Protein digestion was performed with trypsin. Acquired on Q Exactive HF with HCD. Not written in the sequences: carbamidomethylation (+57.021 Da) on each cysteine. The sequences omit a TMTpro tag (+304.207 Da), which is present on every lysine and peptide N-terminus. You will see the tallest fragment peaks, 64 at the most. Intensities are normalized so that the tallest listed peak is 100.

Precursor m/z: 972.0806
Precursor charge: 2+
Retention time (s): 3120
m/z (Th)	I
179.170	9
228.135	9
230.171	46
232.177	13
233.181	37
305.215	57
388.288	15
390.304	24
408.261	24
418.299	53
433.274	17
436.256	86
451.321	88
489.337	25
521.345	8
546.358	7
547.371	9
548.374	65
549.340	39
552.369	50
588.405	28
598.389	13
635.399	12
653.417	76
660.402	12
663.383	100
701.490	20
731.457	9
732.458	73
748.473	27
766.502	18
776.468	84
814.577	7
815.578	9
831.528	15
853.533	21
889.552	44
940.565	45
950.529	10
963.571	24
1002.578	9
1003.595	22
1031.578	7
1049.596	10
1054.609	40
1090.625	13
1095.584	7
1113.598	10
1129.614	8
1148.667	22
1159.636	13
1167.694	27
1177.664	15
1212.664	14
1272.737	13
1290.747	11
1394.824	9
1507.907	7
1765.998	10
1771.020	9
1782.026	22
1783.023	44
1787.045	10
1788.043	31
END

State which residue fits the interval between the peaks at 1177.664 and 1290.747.
Subtraction gives 113.083, which matches the residue mass of leucine or isoleucine (L/I) (113.084).

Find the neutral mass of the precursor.
1942.147 Da; that is (m/z − 1.00728) times 2.

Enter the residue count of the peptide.
Peptide length = 12 residues.

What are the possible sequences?
MLNIINSSITTK (99%)

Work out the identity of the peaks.
228.14 is int. LN, 305.22 is intact tag, 408.26 is a1, 436.26 is b1, 451.32 is y1, 521.35 is a2, 549.34 is b2, 552.37 is y2, 653.42 is y3, 663.38 is b3, 748.47 is a4, 766.50 is y4, 776.47 is b4, 853.53 is y5, 889.55 is b5, 940.57 is y6, 963.57 is precursor-NH3^2+, 1003.60 is b6, 1054.61 is y7, 1090.63 is b7, 1167.69 is y8, 1177.66 is b8, 1272.74 is b9-H2O, 1290.75 is b9, 1394.82 is y10, 1507.91 is y11